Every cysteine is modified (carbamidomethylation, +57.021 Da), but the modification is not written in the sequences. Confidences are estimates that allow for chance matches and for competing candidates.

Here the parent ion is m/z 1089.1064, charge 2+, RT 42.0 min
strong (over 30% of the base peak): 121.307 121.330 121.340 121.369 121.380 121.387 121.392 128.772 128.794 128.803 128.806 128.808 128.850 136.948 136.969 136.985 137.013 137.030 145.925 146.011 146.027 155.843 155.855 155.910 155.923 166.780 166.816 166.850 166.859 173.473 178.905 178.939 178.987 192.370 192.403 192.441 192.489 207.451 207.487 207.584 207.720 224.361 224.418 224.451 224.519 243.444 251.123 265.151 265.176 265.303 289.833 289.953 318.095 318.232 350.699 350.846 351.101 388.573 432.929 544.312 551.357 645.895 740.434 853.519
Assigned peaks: b6 at 544.312; b14++ at 645.895; b8 at 740.434; b9 at 853.519
What it could be:
#1 TTGGKVPVIGPILGLYGVFMTG (confidence 45%)
Neutral mass: 2176.198 Da

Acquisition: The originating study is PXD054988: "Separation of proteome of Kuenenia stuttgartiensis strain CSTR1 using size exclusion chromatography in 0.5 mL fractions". The sample is from Candidatus Kuenenia stuttgartensis. Sample conditions: run type: fraction series; strain: CSTR1; material: cell extract; extract: size exclusion fraction F3 (0.5 mL); fraction: F3. Digestion protease: trypsin. Precursors were fragmented using HCD; instrument: Orbitrap Fusion.